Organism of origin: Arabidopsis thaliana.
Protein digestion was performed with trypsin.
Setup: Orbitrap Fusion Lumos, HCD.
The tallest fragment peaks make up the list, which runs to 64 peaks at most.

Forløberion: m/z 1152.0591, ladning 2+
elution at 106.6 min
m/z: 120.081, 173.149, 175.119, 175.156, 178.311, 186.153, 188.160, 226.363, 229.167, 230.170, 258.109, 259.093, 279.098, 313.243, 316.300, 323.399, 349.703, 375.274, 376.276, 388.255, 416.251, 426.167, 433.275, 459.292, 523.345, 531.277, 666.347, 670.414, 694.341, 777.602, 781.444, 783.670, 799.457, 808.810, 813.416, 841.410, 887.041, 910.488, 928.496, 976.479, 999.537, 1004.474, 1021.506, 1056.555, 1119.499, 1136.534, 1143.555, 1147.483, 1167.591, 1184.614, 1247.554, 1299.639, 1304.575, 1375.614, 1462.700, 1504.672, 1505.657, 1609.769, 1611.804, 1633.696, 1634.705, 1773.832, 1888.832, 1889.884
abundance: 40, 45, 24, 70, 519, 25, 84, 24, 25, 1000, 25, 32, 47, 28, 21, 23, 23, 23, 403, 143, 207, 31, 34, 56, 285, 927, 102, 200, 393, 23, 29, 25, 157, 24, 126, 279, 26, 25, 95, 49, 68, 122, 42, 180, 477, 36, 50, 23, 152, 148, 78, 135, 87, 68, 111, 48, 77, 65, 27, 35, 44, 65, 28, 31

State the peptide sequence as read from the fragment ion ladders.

Precursor m/z = 1152.0591, charge = 2+, neutral mass = 2302.104 Da.

Start at 19.018 (water plus a proton) and follow the y series from the C-terminus:
y1 376.276: +357.258 = K(+229.16)
y2 523.345: +147.069 = F
y3 670.414: +147.069 = F
y4 799.457: +129.043 = E
y5 928.496: +129.039 = E
y6 999.537: +71.041 = A
y7 1056.555: +57.018 = G
y8 1184.614: +128.059 = Q
y9 1299.639: +115.025 = D
y10 1462.700: +163.061 = Y
y11 1609.769: +147.069 = F
Spacing between the final y ion and MH+: 693.34 = residues left unassigned

b ions: N-terminus first, starting mass one proton (1.007):
b1 416.251: +415.244 = W with the terminal +229.16
b2 531.277: +115.026 = D
b3 694.341: +163.064 = Y
b4 841.410: +147.069 = F
b5 1004.474: +163.064 = Y
b6 1119.499: +115.025 = D
b7 1247.554: +128.055 = Q
b8 1304.575: +57.021 = G
b9 1375.614: +71.039 = A
b10 1504.672: +129.058 = E
b11 1633.696: +129.024 = E
Subtracting water and the last b ion from MH+: 651.40 = residues left unassigned

For the matched peptide, (tmt)-WDYFYDQGAEEFFK(tmt), the calculated mass is 2302.099 Da.

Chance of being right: 99%
Assignments: 376.276 [y1], 523.345 [y2], 670.414 [y3], 799.457 [y4], 928.496 [y5], 999.537 [y6], 1056.555 [y7], 1184.614 [y8], 1299.639 [y9], 1462.700 [y10], 1609.769 [y11], 416.251 [b1], 531.277 [b2], 694.341 [b3], 841.410 [b4], 1004.474 [b5], 1119.499 [b6], 1247.554 [b7], 1304.575 [b8], 1375.614 [b9], 1504.672 [b10], 1633.696 [b11], 781.444 [y4-H2O], 910.488 [y5-H2O], 1167.591 [y8-NH3], 388.255 [a1], 666.347 [a3], 813.416 [a4], 976.479 [a5], 1143.555 [precursor-NH3++], 258.109 [internal GAE], 259.093 [internal EE], 279.098 [internal DY], 426.167 [internal DYF], 120.081 [Imm-F], 230.170 [cleaved tag], 1634.705 [b11 M+1]